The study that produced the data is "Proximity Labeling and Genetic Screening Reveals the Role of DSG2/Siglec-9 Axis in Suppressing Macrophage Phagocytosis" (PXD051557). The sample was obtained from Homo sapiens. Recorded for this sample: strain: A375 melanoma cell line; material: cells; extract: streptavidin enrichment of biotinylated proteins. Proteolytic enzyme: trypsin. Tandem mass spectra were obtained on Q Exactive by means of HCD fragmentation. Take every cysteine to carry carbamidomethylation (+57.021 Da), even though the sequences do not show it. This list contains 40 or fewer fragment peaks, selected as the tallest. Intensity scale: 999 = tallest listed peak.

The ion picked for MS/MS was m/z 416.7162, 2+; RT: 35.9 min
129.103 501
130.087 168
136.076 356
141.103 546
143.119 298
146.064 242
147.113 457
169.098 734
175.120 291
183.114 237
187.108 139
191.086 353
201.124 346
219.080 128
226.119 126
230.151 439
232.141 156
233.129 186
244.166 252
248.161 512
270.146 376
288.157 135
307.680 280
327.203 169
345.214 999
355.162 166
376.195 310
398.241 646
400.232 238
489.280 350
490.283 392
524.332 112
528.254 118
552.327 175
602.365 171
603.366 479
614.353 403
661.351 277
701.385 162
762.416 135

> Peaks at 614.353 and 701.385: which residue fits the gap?
The distance between the peaks is 87.032, which fits the residue mass of serine (S), 87.032.

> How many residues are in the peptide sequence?
7 residues.

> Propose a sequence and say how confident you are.
1) MSPQELK (probable)

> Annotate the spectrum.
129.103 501 y1-H2O
130.087 168 y1-NH3
136.076 356 n/a
141.103 546 n/a
143.119 298 n/a
146.064 242 n/a
147.113 457 y1
169.098 734 n/a
175.120 291 n/a
183.114 237 n/a
187.108 139 n/a
191.086 353 a2
201.124 346 n/a
219.080 128 b2
226.119 126 n/a
230.151 439 n/a
232.141 156 n/a
233.129 186 n/a
244.166 252 n/a
248.161 512 n/a
270.146 376 n/a
288.157 135 n/a
307.680 280 y5²⁺
327.203 169 n/a
345.214 999 n/a
355.162 166 n/a
376.195 310 n/a
398.241 646 n/a
400.232 238 n/a
489.280 350 n/a
490.283 392 n/a
524.332 112 n/a
528.254 118 n/a
552.327 175 n/a
602.365 171 n/a
603.366 479 n/a
614.353 403 y5
661.351 277 n/a
701.385 162 y6
762.416 135 n/a